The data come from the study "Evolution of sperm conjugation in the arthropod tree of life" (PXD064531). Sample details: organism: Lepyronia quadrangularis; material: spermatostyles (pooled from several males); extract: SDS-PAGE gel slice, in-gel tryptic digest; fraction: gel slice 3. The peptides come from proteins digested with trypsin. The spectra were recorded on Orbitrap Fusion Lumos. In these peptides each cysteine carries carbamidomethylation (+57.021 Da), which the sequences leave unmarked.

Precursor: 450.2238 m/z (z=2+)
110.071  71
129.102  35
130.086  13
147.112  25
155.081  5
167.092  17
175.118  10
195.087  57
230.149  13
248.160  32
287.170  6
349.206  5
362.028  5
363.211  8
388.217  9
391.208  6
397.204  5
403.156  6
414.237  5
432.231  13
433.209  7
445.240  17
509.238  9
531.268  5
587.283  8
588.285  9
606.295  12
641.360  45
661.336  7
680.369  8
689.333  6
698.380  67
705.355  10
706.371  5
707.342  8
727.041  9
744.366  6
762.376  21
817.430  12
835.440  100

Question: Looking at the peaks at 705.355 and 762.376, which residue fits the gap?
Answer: The difference is 57.021, which corresponds to glycine (G), residue mass 57.021.

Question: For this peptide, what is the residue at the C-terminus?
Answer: Lysine, i.e. K.

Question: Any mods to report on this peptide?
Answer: Yes, list oxidation on M8.

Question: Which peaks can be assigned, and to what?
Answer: y1 = 147.112, y5 = 509.238, y7 = 705.355, y8 = 762.376, b2 = 195.087, b4 = 391.208, b7 = 606.295, y1-18 = 129.102, y1-17 = 130.086, y2-64 = 230.149, y3-64 = 287.170, y4-64 = 388.217, y5-64 = 445.240, y7-64 = 641.360, y8-64 = 698.380, y8-18 = 744.366, b6-18 = 531.268, b7-18 = 588.285, b8-64 = 689.333, a2 = 167.092, a4 = 363.211, imm. H = 110.071

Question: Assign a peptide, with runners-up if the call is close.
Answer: HGPVGTGM[Oxidation]K
Probability correct: 0.99
Competing matches: -

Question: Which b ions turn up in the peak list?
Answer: b2, b4 and b7.

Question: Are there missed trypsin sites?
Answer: Zero.

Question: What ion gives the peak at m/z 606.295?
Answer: The signal at m/z 606.295 is annotated b7: the first 7 residues (HGPVGTG), charge 1+.